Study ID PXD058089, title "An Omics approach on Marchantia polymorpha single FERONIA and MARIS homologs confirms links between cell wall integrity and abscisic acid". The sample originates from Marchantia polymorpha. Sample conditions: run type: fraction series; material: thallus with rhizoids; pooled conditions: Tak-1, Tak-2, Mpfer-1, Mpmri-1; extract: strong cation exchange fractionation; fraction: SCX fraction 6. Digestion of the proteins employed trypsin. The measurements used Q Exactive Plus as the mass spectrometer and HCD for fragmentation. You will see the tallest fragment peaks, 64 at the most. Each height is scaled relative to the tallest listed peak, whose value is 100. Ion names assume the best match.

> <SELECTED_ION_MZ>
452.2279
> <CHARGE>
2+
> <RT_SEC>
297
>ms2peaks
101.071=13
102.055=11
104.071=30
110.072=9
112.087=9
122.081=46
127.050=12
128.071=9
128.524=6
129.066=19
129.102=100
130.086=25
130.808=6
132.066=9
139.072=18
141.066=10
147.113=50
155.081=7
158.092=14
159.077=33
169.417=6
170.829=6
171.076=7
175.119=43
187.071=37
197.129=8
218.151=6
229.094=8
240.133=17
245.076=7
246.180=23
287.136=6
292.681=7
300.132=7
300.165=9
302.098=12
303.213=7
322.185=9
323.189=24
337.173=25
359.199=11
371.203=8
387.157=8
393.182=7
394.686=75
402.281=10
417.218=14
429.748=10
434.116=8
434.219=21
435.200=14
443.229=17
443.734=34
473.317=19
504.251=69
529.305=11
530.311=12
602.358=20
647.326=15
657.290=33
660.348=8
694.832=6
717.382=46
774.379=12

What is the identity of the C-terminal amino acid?
Lysine (K).

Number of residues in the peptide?
The peptide has 8 residues.

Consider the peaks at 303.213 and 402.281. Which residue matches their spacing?
It works out to 99.068, which fits valine (V) (residue mass 99.068).

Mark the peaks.
y1 +K at 147.113; y2 +R at 303.213; y3 +V at 402.281; y4 +A at 473.317; y5 +E at 602.358; y6 +D at 717.382; y6^2+ at 359.199; b2 +DA at 187.071; b3 +D at 302.098; y1-H2O at 129.102; y1-NH3 at 130.086; y5-H2O^2+ at 292.681; a2 at 159.077; p-H2O^2+ at 443.229; E immonium at 102.055; R-NH3 immonium at 112.087

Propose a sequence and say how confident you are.
  DADEAVRK (good)

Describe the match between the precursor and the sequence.
Error -5.0 ppm vs. calculated m/z 452.2302.

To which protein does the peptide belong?
Uncharacterized protein (AXG93_1713s1100, A0A176VQZ3), residues 1088 to 1095; the same sequence is also encoded elsewhere (other genes: 1).

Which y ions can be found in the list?
y1, y2, y3, y4, y5 and y6.

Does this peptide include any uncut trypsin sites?
1 skipped, after R7.